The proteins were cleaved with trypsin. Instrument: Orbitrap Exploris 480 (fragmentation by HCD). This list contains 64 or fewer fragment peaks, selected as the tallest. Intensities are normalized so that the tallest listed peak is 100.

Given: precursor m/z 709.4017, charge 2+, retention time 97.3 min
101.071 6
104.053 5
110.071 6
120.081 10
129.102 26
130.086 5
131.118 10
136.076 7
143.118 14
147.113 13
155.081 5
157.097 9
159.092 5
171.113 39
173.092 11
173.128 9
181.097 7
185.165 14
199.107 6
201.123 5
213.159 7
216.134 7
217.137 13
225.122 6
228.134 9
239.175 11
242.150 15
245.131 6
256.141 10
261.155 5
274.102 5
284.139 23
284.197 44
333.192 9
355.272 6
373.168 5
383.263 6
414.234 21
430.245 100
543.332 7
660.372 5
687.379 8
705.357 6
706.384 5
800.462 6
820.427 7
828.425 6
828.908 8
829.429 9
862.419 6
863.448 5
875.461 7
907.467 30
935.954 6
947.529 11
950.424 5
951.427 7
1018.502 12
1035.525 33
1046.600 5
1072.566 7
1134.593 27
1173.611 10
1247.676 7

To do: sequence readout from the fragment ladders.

For the precursor at m/z 709.4017 in charge state 2+, the neutral mass is 1416.789 Da.

The y-ion series, read from the C-terminus, with a start of 19.018 (water plus a proton):
y1 147.113: +128.095 = K
y2 333.192: +186.079 = W
y3 430.245: +97.053 = P
y4 543.332: +113.087 = L/I
y6 820.427: +277.095 = perhaps N + Y (order unknown)
y7 907.467: +87.040 = S
y8 1035.525: +128.058 = Q
y9 1134.593: +99.068 = V
y10 1247.676: +113.083 = L/I
MH+ - last y ion: 170.12 = perhaps A + V, or G + L/I (order unknown)

b ladder (N-terminus first), start = proton (1.007):
b2 171.113: +170.106 = perhaps A + V, or G + L/I (order unknown)
b3 284.197: +113.084 = L/I
b4 383.263: +99.066 = V
b? 875.461: +492.198 = a gap of unknown composition

So far the sequence reads [170.106]LVQS[277.095]LPWK, with masses in place of the unread parts. L is written for L/I.

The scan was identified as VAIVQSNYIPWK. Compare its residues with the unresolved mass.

The gap of 170.106 is VA, calculated 170.106.
The gap of 277.095 is NY, calculated 277.106.
The peptide's calculated mass is 1416.777 Da.

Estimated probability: 90%
Matched peaks: Imm-Q (101.071) | y1-H2O (129.102) | y1-NH3 (130.086) | Imm-Y (136.076) | a2 (143.118) | y1 (147.113) | Imm-W (159.092) | b2 (171.113) | int(IV-CO) (185.165) | int(IV) (213.159) | int(VQ) (228.134) | int(PW) (284.139) | b3 (284.197) | y2 (333.192) | a4 (355.272) | b4 (383.263) | y3 (430.245) | y4 (543.332) | y6 (820.427) | b8 (875.461) | y7 (907.467) | y8-NH3 (1018.502) | y8 (1035.525) | y9 (1134.593) | y10 (1247.676)